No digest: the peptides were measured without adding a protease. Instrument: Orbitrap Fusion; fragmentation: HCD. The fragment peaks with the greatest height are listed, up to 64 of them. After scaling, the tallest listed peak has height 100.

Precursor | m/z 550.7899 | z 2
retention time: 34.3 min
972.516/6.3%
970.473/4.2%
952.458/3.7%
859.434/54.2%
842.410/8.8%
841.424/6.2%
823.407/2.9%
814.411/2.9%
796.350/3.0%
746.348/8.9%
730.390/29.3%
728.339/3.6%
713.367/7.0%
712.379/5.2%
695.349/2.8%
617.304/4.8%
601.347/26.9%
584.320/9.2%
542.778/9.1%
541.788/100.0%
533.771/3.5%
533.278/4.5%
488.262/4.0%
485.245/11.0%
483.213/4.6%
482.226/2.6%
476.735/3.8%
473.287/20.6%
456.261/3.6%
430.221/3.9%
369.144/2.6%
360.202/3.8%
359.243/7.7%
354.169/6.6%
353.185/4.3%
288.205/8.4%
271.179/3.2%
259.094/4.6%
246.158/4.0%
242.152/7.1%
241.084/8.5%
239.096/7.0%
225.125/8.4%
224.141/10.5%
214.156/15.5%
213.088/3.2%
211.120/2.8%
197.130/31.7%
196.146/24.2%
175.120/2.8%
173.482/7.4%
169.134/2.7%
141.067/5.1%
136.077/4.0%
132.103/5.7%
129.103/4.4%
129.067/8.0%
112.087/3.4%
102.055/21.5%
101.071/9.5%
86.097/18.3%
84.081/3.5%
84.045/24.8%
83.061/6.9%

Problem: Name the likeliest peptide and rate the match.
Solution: {"QLEEQNARL": "99%"}

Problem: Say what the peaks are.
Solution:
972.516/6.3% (y8)
970.473/4.2% (?)
952.458/3.7% (b8-17)
859.434/54.2% (y7)
842.410/8.8% (y7-17)
841.424/6.2% (y7-18)
823.407/2.9% (?)
814.411/2.9% (?)
796.350/3.0% (b7-17)
746.348/8.9% (?)
730.390/29.3% (y6)
728.339/3.6% (?)
713.367/7.0% (y6-17)
712.379/5.2% (y6-18)
695.349/2.8% (?)
617.304/4.8% (?)
601.347/26.9% (y5)
584.320/9.2% (y5-17)
542.778/9.1% (?)
541.788/100.0% (p-18(2+))
533.771/3.5% (?)
533.278/4.5% (?)
488.262/4.0% (?)
485.245/11.0% (b8(2+))
483.213/4.6% (b4-17)
482.226/2.6% (b4-18)
476.735/3.8% (b8-17(2+))
473.287/20.6% (y4)
456.261/3.6% (y4-17)
430.221/3.9% (y7(2+))
369.144/2.6% (?)
360.202/3.8% (?)
359.243/7.7% (y3)
354.169/6.6% (b3-17)
353.185/4.3% (b3-18)
288.205/8.4% (y2)
271.179/3.2% (y2-17)
259.094/4.6% (internal EE)
246.158/4.0% (?)
242.152/7.1% (b2)
241.084/8.5% (internal EE-18)
239.096/7.0% (?)
225.125/8.4% (b2-17)
224.141/10.5% (b2-18)
214.156/15.5% (a2)
213.088/3.2% (?)
211.120/2.8% (?)
197.130/31.7% (?)
196.146/24.2% (?)
175.120/2.8% (?)
173.482/7.4% (?)
169.134/2.7% (?)
141.067/5.1% (?)
136.077/4.0% (?)
132.103/5.7% (y1)
129.103/4.4% (?)
129.067/8.0% (?)
112.087/3.4% (imm R-17)
102.055/21.5% (imm E)
101.071/9.5% (a1)
86.097/18.3% (imm L/I)
84.081/3.5% (?)
84.045/24.8% (imm E-18)
83.061/6.9% (?)

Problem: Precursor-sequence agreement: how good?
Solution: Against the calculated m/z of 550.7884, the error is +2.8 ppm.